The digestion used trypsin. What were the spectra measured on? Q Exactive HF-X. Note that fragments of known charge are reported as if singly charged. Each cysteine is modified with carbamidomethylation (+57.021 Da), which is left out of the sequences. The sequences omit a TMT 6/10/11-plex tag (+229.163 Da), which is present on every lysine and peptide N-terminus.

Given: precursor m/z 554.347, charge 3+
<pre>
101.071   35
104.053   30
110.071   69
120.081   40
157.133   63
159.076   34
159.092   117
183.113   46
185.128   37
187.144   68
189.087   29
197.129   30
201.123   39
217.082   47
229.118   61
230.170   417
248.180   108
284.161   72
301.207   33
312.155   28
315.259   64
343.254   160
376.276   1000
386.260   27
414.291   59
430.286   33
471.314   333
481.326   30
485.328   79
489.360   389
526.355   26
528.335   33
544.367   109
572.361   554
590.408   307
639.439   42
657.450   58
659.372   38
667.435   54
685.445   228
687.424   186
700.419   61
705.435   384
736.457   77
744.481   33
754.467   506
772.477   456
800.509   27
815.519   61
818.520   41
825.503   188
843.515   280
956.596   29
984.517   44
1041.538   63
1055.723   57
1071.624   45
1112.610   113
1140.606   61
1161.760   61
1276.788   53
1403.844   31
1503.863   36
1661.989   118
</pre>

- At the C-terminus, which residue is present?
  Lysine (K)

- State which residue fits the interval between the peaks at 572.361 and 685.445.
  Spacing 113.084 -> leucine or isoleucine (L/I), residue mass 113.084.

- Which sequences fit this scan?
  IQTLSAIDTIK (firm)

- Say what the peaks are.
  imm(Q) (101.071) | internal AI-CO (157.133) | internal SA (159.076) | internal LS-H2O (183.113) | internal AI (185.128) | internal DT-CO (189.087) | internal LS (201.123) | internal DT (217.082) | internal ID (229.118) | intact tag (230.170) | a1 (315.259) | b1 (343.254) | y1 (376.276) | b2 (471.314) | y2 (489.360) | a3 (544.367) | b3 (572.361) | y3 (590.408) | a4 (657.450) | b4-H2O (667.435) | b4 (685.445) | y4-H2O (687.424) | y4 (705.435) | a5 (744.481) | b5-H2O (754.467) | b5 (772.477) | y5-H2O (800.509) | a6 (815.519) | y5 (818.520) | b6-H2O (825.503) | b6 (843.515) | b7 (956.596) | b8 (1071.624)

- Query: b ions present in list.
  b1, b2, b3, b4, b5, b6, b7 and b8.

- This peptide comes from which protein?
  Galectin-related protein (LGALSL, Q3ZCW2), residues 151 to 161.